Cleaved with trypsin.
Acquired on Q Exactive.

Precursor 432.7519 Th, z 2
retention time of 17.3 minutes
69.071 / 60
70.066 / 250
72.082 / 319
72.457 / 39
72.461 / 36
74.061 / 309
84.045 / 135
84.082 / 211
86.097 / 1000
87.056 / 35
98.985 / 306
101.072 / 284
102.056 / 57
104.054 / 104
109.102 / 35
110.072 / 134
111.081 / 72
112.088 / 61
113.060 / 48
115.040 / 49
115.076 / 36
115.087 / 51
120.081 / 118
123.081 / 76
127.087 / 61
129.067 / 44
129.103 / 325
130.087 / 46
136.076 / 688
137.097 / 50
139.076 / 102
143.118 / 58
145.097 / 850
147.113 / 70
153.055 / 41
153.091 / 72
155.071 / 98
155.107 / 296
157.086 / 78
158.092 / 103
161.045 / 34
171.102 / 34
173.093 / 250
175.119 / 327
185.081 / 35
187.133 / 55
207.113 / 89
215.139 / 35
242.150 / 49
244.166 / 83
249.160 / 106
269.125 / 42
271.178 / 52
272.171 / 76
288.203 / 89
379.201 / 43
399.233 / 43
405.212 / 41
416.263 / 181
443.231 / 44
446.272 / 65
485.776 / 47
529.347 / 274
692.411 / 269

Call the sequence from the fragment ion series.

Precursor record: m/z 432.7519 | charge 2+ | neutral mass 863.489 Da.

y-ion ladder, read starting at the C-terminus, from H2O plus a proton (19.018):
y1 175.119: +156.101 = R
y2 288.203: +113.084 = L/I
y3 416.263: +128.060 = Q
y4 529.347: +113.084 = L/I
y5 692.411: +163.064 = Y
From the end of the y ladder to the whole peptide (MH+): 172.09 = perhaps A + T (order unknown)

Together the steps give [172.09 Da]YLQLR, with each open stretch written as its mass. I and L are not distinguished.

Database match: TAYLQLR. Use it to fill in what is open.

Gap 172.09 -> TA (172.085)
Total: 863.487 Da calculated, 863.489 Da from the precursor.

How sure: 99%
Explained peaks: a1+ 74.061; imm. Q-NH3 84.045; imm. L/I 86.097; imm. Q 101.072; imm. R-NH3 112.088; imm. Y 136.076; a2+ 145.097; y1-NH3+ 158.092; b2+ 173.093; y1+ 175.119; int(LQ) 242.150; y2-NH3+ 271.178; y2+ 288.203; y3-NH3+ 399.233; int(YLQ) 405.212; y3+ 416.263; y4+ 529.347; y5+ 692.411